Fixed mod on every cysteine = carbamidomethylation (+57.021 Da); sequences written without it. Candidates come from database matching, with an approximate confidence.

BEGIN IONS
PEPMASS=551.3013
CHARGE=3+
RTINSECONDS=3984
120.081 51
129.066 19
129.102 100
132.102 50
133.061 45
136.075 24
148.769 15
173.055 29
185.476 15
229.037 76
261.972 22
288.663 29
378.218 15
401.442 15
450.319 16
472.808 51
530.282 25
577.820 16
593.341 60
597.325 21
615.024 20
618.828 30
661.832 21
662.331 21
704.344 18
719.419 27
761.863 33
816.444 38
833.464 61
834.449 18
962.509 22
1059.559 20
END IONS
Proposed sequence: KLHVDPENFRLLGN
Conf.: 0.90
Mods: none
Molecular formula: C74H118N22O21
Calculated mass: 1650.8842 Da
Precursor mass error: -1.3 ppm
Explained intensity: 43%
Bond coverage: 6 of 13
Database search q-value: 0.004
Matched peaks: 133.061: y1; 719.419: y6; 833.464: y7; 962.509: y8; 1059.559: y9; 530.282: y9 2+; 593.341: b5; 618.828: b10 2+; 173.055: y2-NH3; 816.444: y7-NH3; 288.663: b5-NH3 2+; 120.081: Imm-F

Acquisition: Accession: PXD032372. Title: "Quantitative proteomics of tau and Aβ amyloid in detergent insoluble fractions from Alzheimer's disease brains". This sample is of Homo sapiens origin. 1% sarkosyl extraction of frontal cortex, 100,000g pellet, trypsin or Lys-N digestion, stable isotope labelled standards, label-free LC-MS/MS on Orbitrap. Conditions of this sample: material: frontal cortex; clinical group: Alzheimer's disease. For digestion, Lys-N was used. Mass spectrometer: Orbitrap Eclipse. Fragmentation method: HCD.